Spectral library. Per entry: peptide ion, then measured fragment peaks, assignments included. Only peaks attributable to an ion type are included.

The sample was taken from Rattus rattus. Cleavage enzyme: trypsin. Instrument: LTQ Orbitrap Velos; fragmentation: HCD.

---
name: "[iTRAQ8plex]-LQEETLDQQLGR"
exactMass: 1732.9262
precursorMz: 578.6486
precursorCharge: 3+
Mz: [101.071,102.055,158.092,175.119,187.144,197.128,213.087,215.114,215.139,231.097,232.140,240.098,241.082,242.150,244.093,257.125,258.108,259.093,305.210,328.196,345.224,372.151,390.298,418.293,455.271,456.254,473.283,518.357,546.352,584.315,601.341,647.399,675.394,699.343,716.369,776.442,804.438,829.453,887.474,905.483,930.500]
i: [26.6,26.5,14.2,22.1,15.7,4.9,11.7,10.7,5.5,4.9,28.8,14.6,23.3,5.2,16.8,6.4,5.9,5.1,22.2,7.7,19.8,10.7,14.1,100.0,5.2,7.8,16.5,8.2,50.7,25.3,49.8,7.8,29.6,5.9,47.6,4.7,16.8,16.2,13.5,5.9,12.5]
annotation: ["immonium Q","immonium E","y1-NH3","y1","int(TL-CO)","int(TL-H2O)","int(ET-H2O)","y2-NH3","int(TL)","int(ET)","y2","int(QE-H2O)","int(EE-H2O)","int(QL)","int(DQ)","int(QQ)","int(QE)","int(EE)","tag ion","y3-NH3","y3","int(DQQ)","a1","b1","y4-H2O","y4-NH3","y4","a2","b2","y5-NH3","y5","a3","b3","y6-NH3","y6","a4","b4","y7","b5-H2O","b5","y8"]
Reliability: 0.99

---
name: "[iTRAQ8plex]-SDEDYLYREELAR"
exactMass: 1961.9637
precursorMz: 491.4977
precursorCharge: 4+
Mz: [102.055,112.087,136.076,158.093,175.119,217.082,227.066,229.129,245.077,246.156,249.159,251.103,277.154,279.097,305.209,359.240,360.104,387.217,392.241,460.239,468.748,488.283,507.268,525.291,578.256,599.316,606.823,617.325,636.310,664.337,719.851,720.355,728.857,733.327,751.337,756.401,786.370,914.401,919.463,1032.545]
i: [19.0,7.4,100.0,12.3,48.5,9.1,5.4,6.4,13.9,7.6,18.4,19.9,5.0,9.1,5.2,16.0,5.0,9.1,20.0,5.1,66.5,13.1,53.8,68.5,8.5,5.5,59.6,21.4,10.1,30.3,7.4,7.9,9.2,7.9,30.5,13.2,4.8,5.0,24.6,7.2]
annotation: ["immonium E","immonium R-NH3","immonium Y","y1-NH3","y1","int(DE-CO)","int(DE-H2O)","y2-NH3","int(DE)","y2","int(YL-CO)","int(DY-CO)","int(YL)","int(DY)","tag ion","y3","int(DED)","y6++","b1","y7-NH3++","y7++","y4","b2","y8++","int(YREE)","y5-H2O","y9++","y5","b3","y10++","y11-H2O++","y11-H2O++ isotope","y11++","b4-H2O","b4","y6-NH3","y12++","b5","y7-NH3","y8-NH3"]
Reliability: 0.99

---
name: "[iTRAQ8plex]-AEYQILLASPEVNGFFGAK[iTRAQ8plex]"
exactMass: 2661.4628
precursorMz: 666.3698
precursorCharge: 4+
Mz: [101.071,136.076,177.103,199.183,205.097,227.103,227.175,296.125,305.212,314.135,326.169,376.247,451.314,497.229,505.289,522.355,579.374,668.354,685.369,726.447,727.439,796.410,909.496,930.546,1022.578,1044.594,1126.621,1135.671]
i: [10.6,28.3,9.3,7.1,9.6,44.5,6.1,8.0,14.8,10.3,14.1,20.2,52.9,10.9,55.4,19.9,70.2,22.8,10.7,29.5,10.7,100.0,67.2,8.3,42.4,8.8,6.2,18.8]
annotation: ["immonium Q","immonium Y","int(GF-CO)","int(IL-CO)","int(GF)","int(PE)","int(IL)","int(SPE-H2O)","tag ion","int(SPE)","int(PEV)","b1","y1","int(PEVNG)","b2","y2","y3","b3","y10++","y4","y4 isotope","b4","b5","y6","b6","y7","y8-NH3","b7"]
Reliability: 0.99

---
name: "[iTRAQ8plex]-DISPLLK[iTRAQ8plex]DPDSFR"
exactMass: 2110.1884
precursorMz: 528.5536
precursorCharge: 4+
Mz: [157.097,158.093,175.119,183.149,185.092,201.124,211.144,213.087,300.120,305.161,305.209,311.155,392.192,409.219,420.237,505.325,507.221,524.246,533.321,548.332,584.815,592.358,602.342,604.274,620.353,621.298,641.357,661.416,697.901,736.327,745.950,746.426,774.501,802.495,830.488,871.552]
i: [1.9,2.1,11.5,17.8,3.0,5.6,11.3,2.9,2.8,2.4,6.1,4.2,1.9,41.2,100.0,7.1,2.7,6.0,34.1,10.4,9.6,4.1,34.7,5.3,24.3,95.5,10.3,10.7,4.2,14.4,3.3,12.7,3.9,2.8,9.4,6.8]
annotation: ["int(SP-CO)","y1-NH3","y1","int(PL-CO)","int(SP)","int(IS)","int(PL)","int(DP)","int(PDS)","y2-NH3","tag ion","y5++","y3-NH3","y3","b1","a2","y4-NH3","y4","b2","int(K[iTRAQ8plex]D)","y7++","a3","b3-H2O","y5-NH3","b3","y5","y8++","int(LK[iTRAQ8plex]D)","y9++","y6","b8++","y10++","int(LLK[iTRAQ8plex]D)","a5","b5","int(PLLK[iTRAQ8plex]D)"]
Reliability: 0.99

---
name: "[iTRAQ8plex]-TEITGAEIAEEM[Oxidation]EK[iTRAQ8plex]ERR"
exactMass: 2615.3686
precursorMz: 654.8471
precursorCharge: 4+
Mz: [102.055,166.114,175.119,258.109,305.210,331.221,359.156,406.258,507.307,517.292,535.301,620.393,638.850,639.101,639.346,648.386,717.387,749.372,749.885,773.930,805.926,806.454,877.496,902.479,934.480,953.006,984.999,1006.532]
i: [12.3,12.8,23.0,4.8,5.5,7.8,3.8,15.6,10.4,14.7,100.0,5.2,5.0,6.5,5.8,28.8,25.4,3.8,4.4,20.7,4.4,14.6,10.0,40.9,8.0,36.6,5.5,12.7]
annotation: ["immonium E","y2++","y1","int(GAE)","tag ion","y2","int(TGAE)","b1","a2","b2-H2O","b2","a3","prec-CH4SO++++","prec-CH4SO++++ isotope","prec-CH4SO++++ 2nd isotope","b3","y9-CH4SO++","y9++","y9++ isotope","y10-CH4SO++","y10++","b5","b6","y13-CH4SO++","y13++","y14-CH4SO++","y14++","b7"]
Reliability: 0.99